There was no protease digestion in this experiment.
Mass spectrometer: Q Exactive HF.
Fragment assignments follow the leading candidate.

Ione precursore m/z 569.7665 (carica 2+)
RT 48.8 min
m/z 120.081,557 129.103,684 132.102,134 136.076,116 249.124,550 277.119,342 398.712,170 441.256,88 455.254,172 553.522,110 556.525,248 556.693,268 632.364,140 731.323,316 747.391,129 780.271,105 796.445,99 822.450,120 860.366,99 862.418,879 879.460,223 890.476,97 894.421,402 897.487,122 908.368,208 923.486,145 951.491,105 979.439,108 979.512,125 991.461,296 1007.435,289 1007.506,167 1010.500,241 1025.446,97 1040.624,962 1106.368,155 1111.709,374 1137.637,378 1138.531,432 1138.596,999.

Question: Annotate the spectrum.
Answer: 862.418 (y8), 120.081 (F immonium), 249.124 (a2), 1138.531 (precursor), 277.119 (b2), 991.461 (y9), 1007.435 (b9), 908.368 (b8), 632.364 (y6), 132.102 (y1), 747.391 (y7), 979.439 (a9), 780.271 (b7)

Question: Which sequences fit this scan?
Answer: FEDDGSEKVL
Estimated probability: 99%
Could also be: none close

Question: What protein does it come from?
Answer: 17S U2 SnRNP complex component HTATSF1 (HTATSF1, O43719), residues 602 to 611.

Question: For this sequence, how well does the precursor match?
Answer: Calc. m/z 569.7668, error -0.5 ppm.